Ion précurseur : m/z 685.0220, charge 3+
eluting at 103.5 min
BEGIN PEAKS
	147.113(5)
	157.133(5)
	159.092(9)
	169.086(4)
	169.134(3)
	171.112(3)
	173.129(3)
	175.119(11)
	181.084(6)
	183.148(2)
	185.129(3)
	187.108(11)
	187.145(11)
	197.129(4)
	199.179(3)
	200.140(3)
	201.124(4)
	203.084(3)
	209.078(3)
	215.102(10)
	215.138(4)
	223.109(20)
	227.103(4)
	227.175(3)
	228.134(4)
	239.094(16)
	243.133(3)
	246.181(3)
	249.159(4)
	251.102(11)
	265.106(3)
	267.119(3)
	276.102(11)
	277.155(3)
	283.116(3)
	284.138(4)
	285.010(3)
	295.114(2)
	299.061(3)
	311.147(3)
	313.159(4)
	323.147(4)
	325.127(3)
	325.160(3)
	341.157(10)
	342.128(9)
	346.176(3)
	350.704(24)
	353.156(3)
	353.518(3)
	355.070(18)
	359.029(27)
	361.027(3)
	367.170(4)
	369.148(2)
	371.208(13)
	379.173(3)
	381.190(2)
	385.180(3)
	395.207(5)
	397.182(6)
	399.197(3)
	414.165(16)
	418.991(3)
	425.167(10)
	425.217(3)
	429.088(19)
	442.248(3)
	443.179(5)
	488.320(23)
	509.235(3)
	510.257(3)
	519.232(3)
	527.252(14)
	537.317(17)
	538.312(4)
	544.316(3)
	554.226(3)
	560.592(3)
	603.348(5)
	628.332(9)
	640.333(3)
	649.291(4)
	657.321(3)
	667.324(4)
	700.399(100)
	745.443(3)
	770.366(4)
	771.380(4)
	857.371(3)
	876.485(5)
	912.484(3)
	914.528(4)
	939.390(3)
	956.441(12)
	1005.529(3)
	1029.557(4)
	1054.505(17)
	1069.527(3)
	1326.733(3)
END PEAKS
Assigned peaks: 175.119 (y1 +R) | 488.320 (y4 +SLL) | 603.348 (y5 +D) | 700.399 (y6 +P) | 350.704 (y6(2+)) | 914.528 (y8 +TI) | 1029.557 (y9 +D) | 628.332 (y11(2+) +PE) | 251.102 (b2 +SY) | 414.165 (b3 +Y) | 527.252 (b4 +L) | 640.333 (b5 +L) | 509.235 (b4-H2O) | 223.109 (a2) | 342.128 (int. PED) | 443.179 (int. PEDT)
Proposed sequence: SYYLLSAPEDTIPDSLLR, probability 0.50; else SYYLLSAPEDTIPDSLIR, probability 0.50
The I/L forms fit the peaks equally well.
Observed mass: 2052.044 Da

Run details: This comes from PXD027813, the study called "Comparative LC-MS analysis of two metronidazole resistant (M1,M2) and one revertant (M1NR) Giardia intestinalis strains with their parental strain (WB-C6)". Sample from Giardia lamblia ATCC 50803. Sample conditions: material: trophozoite cells; medium: TYI-S-33; strain: WB-C6; genotype: parental, metronidazole sensitive. The digestion used trypsin. Fragmentation was carried out by HCD, with Q Exactive Plus as the instrument.